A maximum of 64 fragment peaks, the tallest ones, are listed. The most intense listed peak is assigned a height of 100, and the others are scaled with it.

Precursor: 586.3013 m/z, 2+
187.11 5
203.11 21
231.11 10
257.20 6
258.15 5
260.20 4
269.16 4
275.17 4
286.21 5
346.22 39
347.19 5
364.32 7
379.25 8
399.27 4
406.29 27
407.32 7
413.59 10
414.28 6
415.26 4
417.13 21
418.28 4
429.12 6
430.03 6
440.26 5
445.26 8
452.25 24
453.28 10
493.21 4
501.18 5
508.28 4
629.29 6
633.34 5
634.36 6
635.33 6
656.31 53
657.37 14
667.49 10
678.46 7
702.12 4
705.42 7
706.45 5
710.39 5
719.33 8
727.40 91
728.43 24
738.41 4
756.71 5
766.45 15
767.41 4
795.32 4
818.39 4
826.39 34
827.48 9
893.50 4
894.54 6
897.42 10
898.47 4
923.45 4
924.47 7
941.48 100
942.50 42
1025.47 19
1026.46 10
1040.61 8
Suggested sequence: MVDVALHMQK
Reliability: 99%
Modifications: none | Elemental formula: C50H86N14O14S2 | Monoisotopic mass: 1170.5889 Da | Share of listed intensity explained: 76% | Taxon: Bdellovibrio bacteriovorus | Observed mass: 1170.588 Da | Residues whose order the peaks leave open: none
Assignments:
941.48 y8
727.40 y6
656.31 y5
942.50 y8 isotope
346.22 b3
826.39 y7
406.29 y3
728.43 y6 isotope
203.11 a2
417.13 a4
1025.47 b9
766.45 b7
657.37 y5 isotope
231.11 b2
897.42 b8
1026.46 b9 isotope
413.59 y7++
827.48 y7 isotope
445.26 b4
1040.61 y9
924.47 y8-NH3
407.32 y3 isotope
364.32 y6++
257.20 y2-H2O
629.29 b6
710.39 y6-NH3
738.41 a7
767.41 b7 isotope
923.45 y8-H2O
898.47 b8 isotope
275.17 y2

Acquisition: Sample details: organism: Bdellovibrio bacteriovorus; material: cells; extract: sucrose gradient top fraction (soluble cytosolic proteins); method: LTQ Orbitrap Velos, CID, 120 min stepped gradient. Proteins were subjected to digestion with trypsin. Ion dissociation was performed by CID. Fragment m/z values are accurate only to about 0.5.